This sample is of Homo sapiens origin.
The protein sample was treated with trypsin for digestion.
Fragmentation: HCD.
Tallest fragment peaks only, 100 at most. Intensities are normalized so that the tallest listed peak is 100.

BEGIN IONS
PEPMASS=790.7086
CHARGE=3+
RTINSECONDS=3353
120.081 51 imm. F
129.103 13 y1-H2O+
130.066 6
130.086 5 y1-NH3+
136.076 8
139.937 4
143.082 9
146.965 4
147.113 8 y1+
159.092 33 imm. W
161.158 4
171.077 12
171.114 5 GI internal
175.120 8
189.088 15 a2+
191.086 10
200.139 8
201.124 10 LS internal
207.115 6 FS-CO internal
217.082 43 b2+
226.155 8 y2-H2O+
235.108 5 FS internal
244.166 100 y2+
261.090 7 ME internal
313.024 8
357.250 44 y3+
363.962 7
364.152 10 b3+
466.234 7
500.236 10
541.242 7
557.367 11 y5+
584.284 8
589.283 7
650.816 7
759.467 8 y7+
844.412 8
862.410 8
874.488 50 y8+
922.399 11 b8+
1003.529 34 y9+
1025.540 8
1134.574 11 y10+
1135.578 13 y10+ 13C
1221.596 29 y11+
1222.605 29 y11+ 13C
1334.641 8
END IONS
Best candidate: TDFSWDGINLSMEDTTSILPK - 99%
PTMs: none
Calculated mass: 2369.1097 Da
Error: -2.4 ppm
Bonds covered: 12 of 20
Protein: Protein FAM131B (FAM131B, Q86XD5)
Organism: Homo sapiens
Measured neutral mass: 2369.104 Da
Order not fixed by the main ion series: T1-D2, S4-I8, N9-L10, S17-I18